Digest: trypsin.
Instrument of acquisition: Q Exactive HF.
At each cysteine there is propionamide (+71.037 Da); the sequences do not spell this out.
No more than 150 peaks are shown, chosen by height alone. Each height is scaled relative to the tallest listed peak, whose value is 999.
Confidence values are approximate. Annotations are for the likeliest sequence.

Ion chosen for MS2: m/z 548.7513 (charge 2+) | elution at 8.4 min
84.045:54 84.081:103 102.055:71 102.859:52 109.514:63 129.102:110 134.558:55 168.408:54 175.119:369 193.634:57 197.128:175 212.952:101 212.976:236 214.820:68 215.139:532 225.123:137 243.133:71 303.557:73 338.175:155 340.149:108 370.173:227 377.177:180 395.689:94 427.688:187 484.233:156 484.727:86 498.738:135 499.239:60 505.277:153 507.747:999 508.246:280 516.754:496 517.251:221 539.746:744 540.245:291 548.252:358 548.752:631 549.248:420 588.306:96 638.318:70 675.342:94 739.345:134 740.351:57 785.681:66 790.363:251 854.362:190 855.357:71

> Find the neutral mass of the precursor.
It comes to 1095.488 Da, via (m/z − 1.00728) × 2.

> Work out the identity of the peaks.
84.05 imm. E-H2O
84.08 imm. K-NH3
102.06 a1+
175.12 y1+
215.14 a2+
225.12 b2-H2O+
243.13 b2+
338.18 y6-CH4SO++
340.15 b3-H2O+
370.17 y6++
377.18 y3+
395.69 y7-CH4SO++
427.69 y7++
484.23 y8++
505.28 y4+
516.75 precursor-CH4SO++
517.25 precursor-CH4SO++ 13C
539.75 precursor-H2O++
540.25 precursor-H2O++ 13C
548.75 precursor++
588.31 y5-CH4SO+
675.34 y6-CH4SO+
739.35 y6+
740.35 y6+ 13C
854.36 y7+

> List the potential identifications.
ELDSM[Oxidation]KSDR (very high, 99%)

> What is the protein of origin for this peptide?
D-beta-hydroxybutyrate dehydrogenase, mitochondrial (BDH1, Q02337), residues 98 to 106.

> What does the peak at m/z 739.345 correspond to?
Ion y6+ is the peak at m/z 739.345: the last 6 residues (SMKSDR), charge 1+.

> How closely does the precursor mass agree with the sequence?
Calc. m/z 548.7506, error +1.3 ppm.